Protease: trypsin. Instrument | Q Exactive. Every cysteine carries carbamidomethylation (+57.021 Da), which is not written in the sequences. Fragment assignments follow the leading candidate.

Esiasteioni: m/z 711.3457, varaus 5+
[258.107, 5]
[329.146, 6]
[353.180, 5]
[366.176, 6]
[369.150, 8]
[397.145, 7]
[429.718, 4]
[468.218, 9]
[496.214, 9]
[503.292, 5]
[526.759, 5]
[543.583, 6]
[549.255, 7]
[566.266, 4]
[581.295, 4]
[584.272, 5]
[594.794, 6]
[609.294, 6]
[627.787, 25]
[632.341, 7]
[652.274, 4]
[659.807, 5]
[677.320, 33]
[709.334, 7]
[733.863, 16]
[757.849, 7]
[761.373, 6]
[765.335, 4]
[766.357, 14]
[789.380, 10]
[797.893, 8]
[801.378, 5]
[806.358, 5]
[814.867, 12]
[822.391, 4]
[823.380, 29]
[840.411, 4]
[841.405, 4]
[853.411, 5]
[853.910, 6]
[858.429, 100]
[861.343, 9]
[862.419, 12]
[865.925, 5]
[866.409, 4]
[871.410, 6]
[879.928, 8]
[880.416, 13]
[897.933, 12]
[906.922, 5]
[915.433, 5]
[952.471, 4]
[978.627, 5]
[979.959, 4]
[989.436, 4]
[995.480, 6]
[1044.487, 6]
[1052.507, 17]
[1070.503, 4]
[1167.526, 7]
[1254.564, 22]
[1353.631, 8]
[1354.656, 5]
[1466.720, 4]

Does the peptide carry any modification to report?
The answer is no.

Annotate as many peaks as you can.
| m/z | ion |
|---|---|
| 258.107 | int EQ |
| 329.146 | int AEQ |
| 366.176 | b(3) |
| 397.145 | int SDGH |
| 429.718 | y(7)^2+ |
| 503.292 | y(4) |
| 526.759 | y(9)^2+ |
| 549.255 | b(14)^3+ |
| 584.272 | y(10)^2+ |
| 627.787 | y(11)^2+ |
| 632.341 | y(5) |
| 659.807 | b(11)^2+ |
| 677.320 | y(12)^2+ |
| 709.334 | b(12)^2+ |
| 733.863 | y(13)^2+ |
| 757.849 | b(13)-NH3^2+ |
| 761.373 | y(6) |
| 766.357 | b(13)^2+ |
| 789.380 | y(14)-NH3^2+ |
| 797.893 | y(14)^2+ |
| 814.867 | b(14)-NH3^2+ |
| 822.391 | y(22)^3+ |
| 823.380 | b(14)^2+ |
| 840.411 | y(7)-H2O |
| 841.405 | y(7)-NH3 |
| 853.411 | b(23)^3+ |
| 853.910 | y(15)-NH3^2+ |
| 858.429 | y(7) |
| 861.343 | b(7) |
| 862.419 | y(15)^2+ |
| 871.410 | b(15)-NH3^2+ |
| 879.928 | b(15)^2+ |
| 897.933 | y(16)^2+ |
| 906.922 | b(16)-NH3^2+ |
| 915.433 | b(16)^2+ |
| 979.959 | b(17)^2+ |
| 989.436 | b(8) |
| 995.480 | y(8) |
| 1052.507 | y(9) |
| 1070.503 | b(9)-H2O |
| 1167.526 | y(10) |
| 1254.564 | y(11) |
| 1353.631 | y(12) |
| 1466.720 | y(13) |

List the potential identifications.
1. DLHNHEDKVTEVNNLAEQLVSDGHPEENTIR (prob. 99%)

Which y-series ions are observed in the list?
y4, y5, y6, y7, y8, y9, y10, y11, y12, y13, y14, y15, y16 and y22.

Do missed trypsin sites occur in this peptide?
1 missed, following K8.

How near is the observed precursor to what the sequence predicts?
Theoretical m/z 711.3448; mass error +1.2 ppm.